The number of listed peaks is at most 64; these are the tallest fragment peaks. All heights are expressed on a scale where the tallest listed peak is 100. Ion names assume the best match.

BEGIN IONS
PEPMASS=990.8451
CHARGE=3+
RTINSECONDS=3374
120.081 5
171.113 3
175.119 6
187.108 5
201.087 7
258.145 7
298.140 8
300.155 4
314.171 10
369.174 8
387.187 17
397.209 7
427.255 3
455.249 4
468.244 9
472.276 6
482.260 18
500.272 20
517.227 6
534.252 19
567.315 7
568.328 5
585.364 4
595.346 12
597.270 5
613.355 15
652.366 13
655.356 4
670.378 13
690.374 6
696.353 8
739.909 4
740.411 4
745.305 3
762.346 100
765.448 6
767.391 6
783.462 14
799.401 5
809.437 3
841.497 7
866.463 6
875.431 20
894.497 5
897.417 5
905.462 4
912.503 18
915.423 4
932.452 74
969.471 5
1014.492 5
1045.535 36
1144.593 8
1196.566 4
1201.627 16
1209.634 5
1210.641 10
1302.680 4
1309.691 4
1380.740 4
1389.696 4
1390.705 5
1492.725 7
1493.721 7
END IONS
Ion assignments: 175.119 [y1 +R] | 534.252 [y4 +PMM] | 762.346 [y6 +PM] | 875.431 [y7 +L] | 932.452 [y8 +G] | 1045.535 [y9 +I] | 1144.593 [y10 +V] | 1201.627 [y11 +G] | 1302.680 [y12 +T] | 1389.696 [y13 +S] | 1492.725 [y14 +C] | 187.108 [b2 +SV] | 258.145 [b3 +A] | 387.187 [b4 +E] | 500.272 [b5 +L] | 613.355 [b6 +L] | 670.378 [b7 +G] | 783.462 [b8 +L] | 912.503 [b9 +E] | 1209.634 [b12 +PAE] | 517.227 [y4-NH3] | 915.423 [y8-NH3] | 369.174 [b4-H2O] | 482.260 [b5-H2O] | 595.346 [b6-H2O] | 652.366 [b7-H2O] | 765.448 [b8-H2O] | 894.497 [b9-H2O] | 472.276 [a5] | 585.364 [a6] | 171.113 [int VA] | 201.087 [int AE] | 298.140 [int EPA] | 300.155 [int VAE] | 314.171 [int AEL] | 397.209 [int GLEP] | 427.255 [int AELL] | 468.244 [int PAEVA] | 567.315 [int PAEVAV] | 1390.705 [y13+i] | 1493.721 [y14+i]
Possible peptides:
1. SVAELLGLEPAEVAVCSTGVIGLPMPMMR [99%]
Elemental formula: C129H220N32O39S4 | Backbone bonds with an ion: 20 of 28 | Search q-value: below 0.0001 | Source protein: Arginine biosynthesis bifunctional protein ArgJ (argJ, B2UKZ7) | Species: Akkermansia muciniphila | Measured neutral mass: 2969.513 Da | Residues whose order the peaks leave open: S1-V2, P10-E12, V13-V15, P24-M25, P26-M28

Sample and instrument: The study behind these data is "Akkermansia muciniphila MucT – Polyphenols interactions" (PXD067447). Organism(s): Akkermansia muciniphila ATCC BAA-835. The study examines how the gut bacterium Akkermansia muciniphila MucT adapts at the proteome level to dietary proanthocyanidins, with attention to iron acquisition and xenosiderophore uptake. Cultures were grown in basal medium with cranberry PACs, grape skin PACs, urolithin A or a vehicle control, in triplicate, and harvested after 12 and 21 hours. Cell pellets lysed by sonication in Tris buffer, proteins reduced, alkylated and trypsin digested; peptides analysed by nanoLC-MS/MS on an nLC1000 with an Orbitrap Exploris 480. Experimental condition: strain: MucT (ATCC BAA-835); material: cells; medium: basal medium; treatment: vehicle control; time: 21 h. The protease used was trypsin. Spectra were acquired by HCD fragmentation; the instrument was Orbitrap Exploris 480.